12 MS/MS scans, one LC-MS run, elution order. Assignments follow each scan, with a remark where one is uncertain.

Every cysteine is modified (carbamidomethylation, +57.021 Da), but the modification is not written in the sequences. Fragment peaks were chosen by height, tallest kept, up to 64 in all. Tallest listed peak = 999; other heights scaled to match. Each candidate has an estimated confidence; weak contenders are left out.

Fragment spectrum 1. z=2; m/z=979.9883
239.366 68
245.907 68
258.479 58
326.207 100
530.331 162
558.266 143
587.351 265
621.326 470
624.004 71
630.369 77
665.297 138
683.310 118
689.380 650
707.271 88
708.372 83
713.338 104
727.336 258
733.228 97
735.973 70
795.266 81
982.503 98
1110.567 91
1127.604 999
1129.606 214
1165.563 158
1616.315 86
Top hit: no reliable match

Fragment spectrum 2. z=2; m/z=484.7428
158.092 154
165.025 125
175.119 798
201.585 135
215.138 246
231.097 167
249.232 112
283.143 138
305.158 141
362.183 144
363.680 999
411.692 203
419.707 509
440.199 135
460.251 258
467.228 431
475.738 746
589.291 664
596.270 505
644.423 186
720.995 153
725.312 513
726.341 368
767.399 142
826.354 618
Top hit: ELHEEVGR
Certainty: 85%
Alternative assignments: none of these (15%)
Mods: none; Chemical formula: C40H65N13O15; Precursor error: -1.3 ppm
Annotation: 175.12 is y1, 460.25 is y4, 589.29 is y5, 726.34 is y6, 363.68 is y6 2+, 158.09 is y1-NH3, 362.18 is b3-H2O, 215.14 is a2, 475.74 is prec-H2O 2+
Likely co-fragmented peptide: AATEEYER, charge 2, m/z 484.72; its peaks: 467.23 is y3, 596.27 is y4, 725.31 is y5, 826.35 is y6

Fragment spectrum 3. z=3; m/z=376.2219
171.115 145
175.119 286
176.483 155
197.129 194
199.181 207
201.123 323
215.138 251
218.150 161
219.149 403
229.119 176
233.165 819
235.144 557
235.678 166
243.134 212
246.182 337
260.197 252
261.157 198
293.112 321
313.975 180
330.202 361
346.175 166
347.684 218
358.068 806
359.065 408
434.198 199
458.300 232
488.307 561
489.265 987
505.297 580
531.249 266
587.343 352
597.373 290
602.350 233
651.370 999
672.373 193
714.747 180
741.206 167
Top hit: unknown

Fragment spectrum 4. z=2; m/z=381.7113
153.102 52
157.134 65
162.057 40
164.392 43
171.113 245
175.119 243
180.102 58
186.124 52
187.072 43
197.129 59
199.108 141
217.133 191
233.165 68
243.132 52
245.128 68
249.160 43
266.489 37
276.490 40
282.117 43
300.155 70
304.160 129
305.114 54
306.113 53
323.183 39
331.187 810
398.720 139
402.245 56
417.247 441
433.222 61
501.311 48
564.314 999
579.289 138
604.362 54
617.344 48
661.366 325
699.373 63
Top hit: unknown

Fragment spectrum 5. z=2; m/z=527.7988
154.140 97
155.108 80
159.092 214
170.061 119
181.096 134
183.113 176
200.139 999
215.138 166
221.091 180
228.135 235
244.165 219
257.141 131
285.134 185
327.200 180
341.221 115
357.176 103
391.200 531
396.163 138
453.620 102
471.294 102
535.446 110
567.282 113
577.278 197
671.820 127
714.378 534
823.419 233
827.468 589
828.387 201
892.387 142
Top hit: no reliable match

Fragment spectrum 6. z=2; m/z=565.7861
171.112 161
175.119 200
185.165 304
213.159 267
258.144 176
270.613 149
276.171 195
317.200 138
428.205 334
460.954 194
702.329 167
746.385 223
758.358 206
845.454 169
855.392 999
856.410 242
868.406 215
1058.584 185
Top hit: KFPGSYFER
Certainty: 65%
Alternative assignments: none of these (35%)
Annotation: 175.12 is y1, 855.39 is y7, 428.21 is y7 2+, 276.17 is b2

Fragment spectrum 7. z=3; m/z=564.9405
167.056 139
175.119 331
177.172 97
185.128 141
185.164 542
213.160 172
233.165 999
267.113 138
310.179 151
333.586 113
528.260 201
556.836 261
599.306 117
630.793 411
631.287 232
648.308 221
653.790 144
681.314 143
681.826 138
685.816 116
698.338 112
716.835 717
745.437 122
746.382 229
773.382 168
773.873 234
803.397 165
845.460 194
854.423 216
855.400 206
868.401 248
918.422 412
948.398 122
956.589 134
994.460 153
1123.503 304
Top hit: FIATHECDAPQIYK
Certainty: 98%
Mods: only the fixed ones; Chemical formula: C76H113N19O23S; Precursor error: +1.1 ppm
Annotation: 310.18 is y2, 994.46 is y8, 1123.50 is y9, 630.79 is y10 2+, 681.31 is y11 2+, 716.84 is y12 2+, 773.38 is y13 2+, 233.17 is a2

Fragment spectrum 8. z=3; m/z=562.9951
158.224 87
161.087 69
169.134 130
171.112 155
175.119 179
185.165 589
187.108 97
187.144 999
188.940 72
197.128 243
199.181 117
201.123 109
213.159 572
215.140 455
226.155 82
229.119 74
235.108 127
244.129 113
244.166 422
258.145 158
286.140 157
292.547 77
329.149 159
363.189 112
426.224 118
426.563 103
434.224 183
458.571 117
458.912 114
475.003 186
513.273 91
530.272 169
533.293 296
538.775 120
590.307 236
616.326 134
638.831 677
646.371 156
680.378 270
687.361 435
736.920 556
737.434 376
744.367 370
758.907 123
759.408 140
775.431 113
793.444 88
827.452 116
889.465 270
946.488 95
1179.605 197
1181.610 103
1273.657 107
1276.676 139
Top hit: TLLKDKVNEIVASEK
Certainty: 98%
Mods: none; Chemical formula: C74H131N19O25; Precursor error: +4.2 ppm
Annotation: 363.19 is y3, 434.22 is y4, 533.29 is y5, 646.37 is y6, 775.43 is y7, 889.47 is y8, 616.33 is y11 2+, 680.38 is y12 2+, 736.92 is y13 2+, 215.14 is b2, 258.15 is y2-H2O, 197.13 is b2-H2O, 187.14 is a2

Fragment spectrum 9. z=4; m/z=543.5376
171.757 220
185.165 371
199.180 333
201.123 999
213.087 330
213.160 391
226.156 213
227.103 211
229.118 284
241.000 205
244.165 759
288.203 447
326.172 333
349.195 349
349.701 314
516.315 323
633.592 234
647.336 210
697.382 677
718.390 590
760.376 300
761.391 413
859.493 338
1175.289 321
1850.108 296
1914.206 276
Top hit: unassigned

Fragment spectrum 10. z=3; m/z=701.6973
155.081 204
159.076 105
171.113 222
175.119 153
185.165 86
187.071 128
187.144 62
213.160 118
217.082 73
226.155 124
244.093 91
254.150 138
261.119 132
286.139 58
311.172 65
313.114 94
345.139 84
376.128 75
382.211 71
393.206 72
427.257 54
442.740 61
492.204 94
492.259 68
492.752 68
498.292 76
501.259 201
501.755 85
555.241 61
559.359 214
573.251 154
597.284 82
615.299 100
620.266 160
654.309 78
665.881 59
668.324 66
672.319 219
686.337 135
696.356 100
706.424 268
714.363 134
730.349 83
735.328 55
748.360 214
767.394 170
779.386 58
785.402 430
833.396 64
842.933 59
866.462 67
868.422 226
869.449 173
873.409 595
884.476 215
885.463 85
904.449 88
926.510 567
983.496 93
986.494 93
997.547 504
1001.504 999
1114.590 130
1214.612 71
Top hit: no reliable match
A peptide near this m/z would explain some peaks: DAGCAGYFGLTLR, charge 2, m/z 700.83; its peaks: 175.12 is y1, 187.07 is b2, 244.09 is b3, 559.36 is y5, 706.42 is y6, 926.51 is y8, 997.55 is y9

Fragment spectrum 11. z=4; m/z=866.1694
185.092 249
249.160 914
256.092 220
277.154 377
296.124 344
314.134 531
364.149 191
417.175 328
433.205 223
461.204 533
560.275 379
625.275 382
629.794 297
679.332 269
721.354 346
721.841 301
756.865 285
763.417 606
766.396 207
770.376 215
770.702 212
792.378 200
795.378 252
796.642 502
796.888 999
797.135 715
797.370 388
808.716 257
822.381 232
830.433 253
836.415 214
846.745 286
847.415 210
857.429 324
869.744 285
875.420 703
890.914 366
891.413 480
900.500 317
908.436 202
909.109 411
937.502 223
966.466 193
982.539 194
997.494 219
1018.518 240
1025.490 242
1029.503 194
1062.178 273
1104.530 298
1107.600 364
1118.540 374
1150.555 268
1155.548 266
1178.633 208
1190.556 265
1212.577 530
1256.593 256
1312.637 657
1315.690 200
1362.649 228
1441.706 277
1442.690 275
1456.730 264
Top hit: no confident match

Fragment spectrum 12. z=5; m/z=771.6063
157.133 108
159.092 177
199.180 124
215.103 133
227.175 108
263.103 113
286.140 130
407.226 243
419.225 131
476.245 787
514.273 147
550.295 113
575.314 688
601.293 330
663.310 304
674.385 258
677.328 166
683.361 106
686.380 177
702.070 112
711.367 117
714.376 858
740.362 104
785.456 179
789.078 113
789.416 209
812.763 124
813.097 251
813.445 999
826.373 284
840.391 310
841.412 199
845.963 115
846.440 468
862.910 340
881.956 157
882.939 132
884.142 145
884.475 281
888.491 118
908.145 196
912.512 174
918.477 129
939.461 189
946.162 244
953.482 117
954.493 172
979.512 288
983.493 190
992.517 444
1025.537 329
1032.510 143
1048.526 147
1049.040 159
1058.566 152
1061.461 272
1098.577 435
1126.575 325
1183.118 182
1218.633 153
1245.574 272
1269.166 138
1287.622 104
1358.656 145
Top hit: unknown

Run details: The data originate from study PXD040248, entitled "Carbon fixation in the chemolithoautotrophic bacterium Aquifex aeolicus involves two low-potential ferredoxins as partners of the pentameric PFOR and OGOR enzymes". The sample was taken from Aquifex aeolicus. Sample conditions: strain: VF5; material: cells; medium: SME mineral medium with H2/CO2 and thiosulfate; time: late exponential phase; extract: soluble fraction. Proteolysis: trypsin. Data were collected with HCD fragmentation on Q Exactive.